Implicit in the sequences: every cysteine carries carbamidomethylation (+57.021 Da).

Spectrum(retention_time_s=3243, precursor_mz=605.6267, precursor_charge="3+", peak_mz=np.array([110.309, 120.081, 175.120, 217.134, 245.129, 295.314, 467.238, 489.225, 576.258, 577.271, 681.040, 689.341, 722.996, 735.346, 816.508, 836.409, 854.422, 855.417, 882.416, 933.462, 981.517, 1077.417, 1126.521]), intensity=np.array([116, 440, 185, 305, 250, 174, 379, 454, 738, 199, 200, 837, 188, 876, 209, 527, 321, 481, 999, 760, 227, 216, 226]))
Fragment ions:
ion	m/z
y(1)	175.120
y(4)	489.225
y(5)	576.258
y(6)	689.341
y(7)	836.409
y(8)	933.462
y(8)²⁺	467.238
b(7)	735.346
b(8)	882.416
b(10)	1126.521
y(15)-H2O²⁺	855.417
a(8)	854.422
internal FP-CO	217.134
internal FP	245.129
immonium F	120.081
ID: SGRYEAAFPFLSPCGR
Reliability: very likely, 90%
Alternative assignments: none in contention
Chemical formula: C81H119N23O23S
Precursor error: +0.7 ppm
Bonds covered: 7 of 15
Order not shown by the fragments: S1-A7, P13-G15

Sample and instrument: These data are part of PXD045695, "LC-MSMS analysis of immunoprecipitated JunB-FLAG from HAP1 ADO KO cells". Sample origin: Homo sapiens. Sample details: strain: HAP1; material: cells; genotype: ADO knockout, transfected with JUNB-FLAG plasmid; health: chronic myelogenous leukemia derived cell line; treatment: non-targeting control siRNA; dose: 25 nM siRNA; medium: IMDM; extract: JUNB-FLAG immunoprecipitation (Flag-Trap), Arg-C digest. The instrument in this experiment was Orbitrap Eclipse; ions were fragmented by HCD.